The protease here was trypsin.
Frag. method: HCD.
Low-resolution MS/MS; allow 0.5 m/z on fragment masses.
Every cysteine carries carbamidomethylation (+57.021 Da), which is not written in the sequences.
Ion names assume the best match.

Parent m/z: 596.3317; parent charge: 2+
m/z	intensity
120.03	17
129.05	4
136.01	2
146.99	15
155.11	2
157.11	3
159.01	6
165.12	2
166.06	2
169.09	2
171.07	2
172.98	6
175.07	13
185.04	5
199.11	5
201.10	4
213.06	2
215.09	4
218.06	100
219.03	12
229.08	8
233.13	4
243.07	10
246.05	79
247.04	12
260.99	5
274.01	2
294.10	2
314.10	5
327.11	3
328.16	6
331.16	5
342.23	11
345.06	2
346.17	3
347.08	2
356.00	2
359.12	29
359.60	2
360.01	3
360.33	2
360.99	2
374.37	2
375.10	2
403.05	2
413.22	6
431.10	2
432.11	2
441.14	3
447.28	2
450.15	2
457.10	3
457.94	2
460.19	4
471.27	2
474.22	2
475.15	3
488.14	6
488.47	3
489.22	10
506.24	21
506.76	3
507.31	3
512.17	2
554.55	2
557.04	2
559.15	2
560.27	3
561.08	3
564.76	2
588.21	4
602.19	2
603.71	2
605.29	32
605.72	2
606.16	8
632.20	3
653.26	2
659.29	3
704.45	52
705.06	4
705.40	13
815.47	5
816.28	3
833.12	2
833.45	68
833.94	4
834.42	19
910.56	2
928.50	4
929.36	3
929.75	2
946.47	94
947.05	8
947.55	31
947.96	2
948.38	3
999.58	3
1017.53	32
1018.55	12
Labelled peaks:
- y(4), 506.24
- y(5), 605.29
- y(6), 704.45
- y(7), 833.45
- y(9), 1017.53
- b(4), 488.14
- y(1)-H2O, 157.11
- y(3)-NH3, 342.23
- y(4)-NH3, 489.22
- a(1), 146.99
- a(2), 218.06
- a(3), 331.16
- a(4), 460.19
- y(1) or b(1), 175.07
- b(2) or y(2), 246.05
- b(3) or y(3), 359.12
- y(8) or b(8), 946.47
- immonium F, 120.03
- y(9) 13C, 1018.55
Putative IDs:
- (carb)-MALEVVFLAR	0.90
Formula: C54H90N14O14S
Calculated monoisotopic mass: 1190.6482 Da
Intensity explained: 65%
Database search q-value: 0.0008
Measured neutral mass: 1190.649 Da
Residues whose order the peaks leave open: A2-L3, F7-R10